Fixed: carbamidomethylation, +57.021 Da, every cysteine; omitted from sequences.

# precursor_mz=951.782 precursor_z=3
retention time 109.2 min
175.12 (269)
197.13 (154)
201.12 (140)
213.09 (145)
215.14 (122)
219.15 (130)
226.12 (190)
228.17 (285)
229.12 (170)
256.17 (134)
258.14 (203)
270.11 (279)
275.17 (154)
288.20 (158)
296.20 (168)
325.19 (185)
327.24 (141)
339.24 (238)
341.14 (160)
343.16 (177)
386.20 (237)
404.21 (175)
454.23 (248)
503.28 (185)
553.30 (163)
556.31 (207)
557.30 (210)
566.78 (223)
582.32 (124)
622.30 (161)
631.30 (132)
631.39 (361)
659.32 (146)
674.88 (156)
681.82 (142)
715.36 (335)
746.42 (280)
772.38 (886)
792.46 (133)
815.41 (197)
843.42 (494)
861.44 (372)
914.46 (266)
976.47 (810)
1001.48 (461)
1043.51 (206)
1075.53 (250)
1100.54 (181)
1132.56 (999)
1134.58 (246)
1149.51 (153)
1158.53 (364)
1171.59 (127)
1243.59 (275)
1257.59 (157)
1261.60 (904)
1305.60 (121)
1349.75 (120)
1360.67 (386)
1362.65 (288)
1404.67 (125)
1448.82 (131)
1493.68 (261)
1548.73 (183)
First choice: VKVNDGPFEGFDGMVEGVDDDSQKLR (confident, 99%)
PTMs: none
Molecular formula: C122H189N33O44S
Theoretical neutral mass: 2852.3287 Da
Share of listed intensity explained: 49%
Bonds covered: 16 of 25
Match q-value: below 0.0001
From protein: Transcription termination/antitermination protein NusG (nusG, Q5LMP7)
Protein positions: 129-154
Neutral mass: 2852.324 Da
Residues the ladder does not order: V1-K2, N4-D5, G6-G10, F11-D12, S22-K24
Fragment annotation: 175.12 y1+; 288.20 y2+; 631.39 y5+; 746.42 y6+; 861.44 y7+; 976.47 y8+; 1075.53 y9+; 1132.56 y10+; 566.78 y10++; 1261.60 y11+; 631.30 y11++; 1360.67 y12+; 1548.73 y14+; 1149.51 y21++; 228.17 b2+; 327.24 b3+; 556.31 b5+; 1043.51 b10+; 1305.60 b12+; 681.82 b13++; 1493.68 b14+; 1243.59 y11-H2O+; 622.30 y11-H2O++; 201.12 int(VE-CO); 229.12 int(VE); 270.11 int(DGP)
Likely also present: LTVGADPLKPQVEVFVDEAAGPDVEQK, 3+, precursor 951.16. Ions: 215.14 b2+; 275.17 y2+; 404.21 y3+; 503.28 y4+; 715.36 y6+; 772.38 y7+; 843.42 y8+; 914.46 y9+; 1158.53 y11+; 1257.59 y12+; 1404.67 y13+

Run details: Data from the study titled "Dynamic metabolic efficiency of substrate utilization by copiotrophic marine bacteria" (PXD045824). Organisms in this study: Alteromonas macleodii and Ruegeria pomeroyi DSS-3. Sample details: strain: DSS-3; material: cells; medium: glucose + acetate. Protein cleavage by trypsin. Analysis was carried out on Orbitrap Fusion.